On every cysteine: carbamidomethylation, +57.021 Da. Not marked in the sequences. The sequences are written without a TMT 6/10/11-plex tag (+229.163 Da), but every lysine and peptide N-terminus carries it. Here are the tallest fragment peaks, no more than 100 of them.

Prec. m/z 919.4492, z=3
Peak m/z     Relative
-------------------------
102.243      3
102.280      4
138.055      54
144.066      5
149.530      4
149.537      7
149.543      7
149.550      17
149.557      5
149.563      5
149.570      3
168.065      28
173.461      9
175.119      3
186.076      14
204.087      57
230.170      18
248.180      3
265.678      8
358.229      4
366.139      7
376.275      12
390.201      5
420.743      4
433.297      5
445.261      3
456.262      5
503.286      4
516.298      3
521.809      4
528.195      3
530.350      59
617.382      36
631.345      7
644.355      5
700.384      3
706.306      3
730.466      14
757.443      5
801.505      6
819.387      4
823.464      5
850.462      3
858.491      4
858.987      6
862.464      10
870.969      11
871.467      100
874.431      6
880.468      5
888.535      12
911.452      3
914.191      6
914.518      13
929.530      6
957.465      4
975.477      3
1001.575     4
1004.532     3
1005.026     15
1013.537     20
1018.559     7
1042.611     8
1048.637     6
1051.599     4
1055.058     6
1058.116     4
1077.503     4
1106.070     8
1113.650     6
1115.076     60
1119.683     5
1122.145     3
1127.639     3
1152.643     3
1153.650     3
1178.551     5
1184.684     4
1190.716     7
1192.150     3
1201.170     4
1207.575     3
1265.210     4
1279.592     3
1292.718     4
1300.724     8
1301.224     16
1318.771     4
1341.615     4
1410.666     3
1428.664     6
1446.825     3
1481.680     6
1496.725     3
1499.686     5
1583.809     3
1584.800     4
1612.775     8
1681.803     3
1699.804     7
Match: CLQN(+730.26)ETYSALSPGK 0.90
Modified residues: an N-glycan of composition HexNAc2Hex2 on N4
Calculated monoisotopic mass: 2755.3251 Da
Precursor mass error: +0.3 ppm
Share of listed intensity explained: 49%
Ion assignments: {"oxonium HexNAc fragment": 138.06, "oxonium HexNAc fragment": 144.07, "oxonium HexNAc-2H2O": 168.07, "oxonium HexNAc-H2O": 186.08, "oxonium HexNAc": 204.09, "intact tag": 230.17, "y3++": 265.68, "oxonium HexHexNAc": 366.14, "y1": 376.28, "b1": 390.20, "y2": 433.30, "b2": 503.29, "oxonium Hex2HexNAc": 528.20, "y3": 530.35, "y4": 617.38, "b3": 631.35, "y5": 730.47, "y6": 801.51, "b5": 874.43, "y7": 888.54, "b6-H2O": 957.47, "b6": 975.48, "Y0++": 1013.54, "y8": 1051.60, "Y1++": 1115.08, "y9": 1152.64, "y9 M+1": 1153.65, "b9-NH3": 1279.59, "b11": 1496.73}

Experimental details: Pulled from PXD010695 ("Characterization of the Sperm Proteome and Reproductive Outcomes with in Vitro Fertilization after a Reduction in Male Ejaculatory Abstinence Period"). The sample was sourced from Homo sapiens. Recorded for this sample: material: sperm from semen; clinical group: normal. Cleavage enzyme: trypsin. The measurements used Orbitrap Fusion as the mass spectrometer and HCD for fragmentation.